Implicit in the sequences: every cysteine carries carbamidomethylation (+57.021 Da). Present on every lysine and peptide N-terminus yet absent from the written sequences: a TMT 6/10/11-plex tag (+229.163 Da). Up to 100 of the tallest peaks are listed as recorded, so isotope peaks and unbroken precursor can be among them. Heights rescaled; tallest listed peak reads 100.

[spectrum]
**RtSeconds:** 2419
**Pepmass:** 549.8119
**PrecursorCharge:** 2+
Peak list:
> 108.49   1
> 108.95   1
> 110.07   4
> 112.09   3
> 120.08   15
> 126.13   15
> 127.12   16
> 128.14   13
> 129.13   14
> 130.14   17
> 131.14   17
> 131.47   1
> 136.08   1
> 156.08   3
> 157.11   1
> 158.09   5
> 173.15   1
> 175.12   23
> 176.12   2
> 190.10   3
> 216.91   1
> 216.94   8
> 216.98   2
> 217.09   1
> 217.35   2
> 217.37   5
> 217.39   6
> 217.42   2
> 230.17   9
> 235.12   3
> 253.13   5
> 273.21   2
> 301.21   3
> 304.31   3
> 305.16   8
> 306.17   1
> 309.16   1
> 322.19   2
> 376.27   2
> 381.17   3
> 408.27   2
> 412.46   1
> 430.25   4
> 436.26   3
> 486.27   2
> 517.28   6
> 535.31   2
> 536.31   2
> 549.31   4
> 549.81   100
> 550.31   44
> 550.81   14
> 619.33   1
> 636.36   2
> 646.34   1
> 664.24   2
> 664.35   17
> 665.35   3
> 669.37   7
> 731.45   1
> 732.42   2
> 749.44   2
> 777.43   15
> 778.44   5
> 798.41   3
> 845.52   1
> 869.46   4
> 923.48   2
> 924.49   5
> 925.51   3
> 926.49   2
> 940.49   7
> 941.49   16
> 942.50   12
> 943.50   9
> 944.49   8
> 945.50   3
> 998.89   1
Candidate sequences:
#1 AESFIFR - 0.99
Modifications: only the fixed ones
Molecular formula: C49[13C]4H80N11[15N]O13
Error: +1.8 ppm
Intensity explained: 71%
Source protein: S-methyl-5'-thioadenosine phosphorylase (Mtap, Q7TP15)
Residues: 264-270
Taxon: Rattus norvegicus
Measured neutral mass: 1097.609 Da
Annotated peaks: 112.09 immonium R-NH3, 120.08 immonium F, 126.13 tag reporter, 127.12 tag reporter, 128.14 tag reporter, 129.13 tag reporter, 130.14 tag reporter, 131.14 tag reporter, 157.11 y1-H2O, 158.09 y1-NH3, 175.12 y1, 176.12 y1 13C, 230.17 whole tag, 273.21 a1, 301.21 b1, 305.16 y2-NH3, 322.19 y2, 430.25 b2, 517.28 b3, 549.81 precursor 2+, 550.31 precursor 2+ 13C, 550.81 precursor 2+ 13C2, 646.34 b4-H2O, 664.35 b4, 665.35 b4 13C, 669.37 y5, 749.44 a5, 777.43 b5, 778.44 b5 13C, 798.41 y6

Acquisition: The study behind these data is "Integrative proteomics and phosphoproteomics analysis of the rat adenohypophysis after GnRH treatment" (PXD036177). organism=Rattus norvegicus. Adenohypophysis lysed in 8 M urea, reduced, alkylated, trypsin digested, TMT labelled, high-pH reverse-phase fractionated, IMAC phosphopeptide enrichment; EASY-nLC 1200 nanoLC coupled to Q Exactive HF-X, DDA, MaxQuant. Sample details: material: adenohypophysis; multiplexed conditions: negative control and GnRH (gonadorelin) treated. The proteins had been digested by trypsin. Fragment ions were generated by HCD.